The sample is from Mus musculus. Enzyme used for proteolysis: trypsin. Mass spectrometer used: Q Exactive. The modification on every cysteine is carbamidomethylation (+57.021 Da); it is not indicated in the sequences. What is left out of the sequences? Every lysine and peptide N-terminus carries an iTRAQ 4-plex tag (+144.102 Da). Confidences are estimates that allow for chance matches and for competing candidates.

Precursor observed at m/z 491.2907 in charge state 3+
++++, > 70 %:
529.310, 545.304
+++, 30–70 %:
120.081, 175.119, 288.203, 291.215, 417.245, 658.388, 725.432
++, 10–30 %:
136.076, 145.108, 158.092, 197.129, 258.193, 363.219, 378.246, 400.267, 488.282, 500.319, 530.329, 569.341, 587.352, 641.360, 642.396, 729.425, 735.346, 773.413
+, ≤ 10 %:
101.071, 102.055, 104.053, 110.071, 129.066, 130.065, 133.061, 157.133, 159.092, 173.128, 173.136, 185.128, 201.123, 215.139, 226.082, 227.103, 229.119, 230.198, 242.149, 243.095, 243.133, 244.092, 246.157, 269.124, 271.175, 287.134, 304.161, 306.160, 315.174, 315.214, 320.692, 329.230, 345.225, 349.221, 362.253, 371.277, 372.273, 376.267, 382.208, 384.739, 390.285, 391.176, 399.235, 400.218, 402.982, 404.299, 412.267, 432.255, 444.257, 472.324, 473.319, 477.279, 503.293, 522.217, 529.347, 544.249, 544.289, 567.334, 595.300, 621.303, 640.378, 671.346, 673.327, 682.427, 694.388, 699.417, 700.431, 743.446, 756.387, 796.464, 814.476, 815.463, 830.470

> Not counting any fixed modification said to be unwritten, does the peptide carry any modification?
No, nothing to report.

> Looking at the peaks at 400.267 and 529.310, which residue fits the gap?
Gap: 129.043 | Match: glutamate (E) | Residue mass: 129.043

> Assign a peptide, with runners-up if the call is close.
LAAELTALGALER [0.99]

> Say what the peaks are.
545.304 y5, 529.310 b4, 175.119 y1, 658.388 y6, 725.432 b6-H2O, 417.245 y3, 400.267 b3, 642.396 b5, 145.108 tag ion, 258.193 b1, 641.360 y6-NH3, 729.425 y7, 197.129 int. LT-H2O, 488.282 y4, 158.092 y1-NH3, 399.235 y3-H2O, 329.230 b2, 243.133 int. EL, 242.149 int. ALG, 230.198 a1, 157.133 int. AL-CO, 101.071 int. GA-CO, 102.055 imm(E), 743.446 b6, 830.470 y8, 796.464 b7-H2O, 215.139 int. LT, 400.218 y3-NH3, 372.273 a3, 287.134 y2-NH3, 640.378 y6-H2O, 129.066 int. GA, 320.692 y6-H2O++, 814.476 b7, 304.161 y2, 185.128 int. AL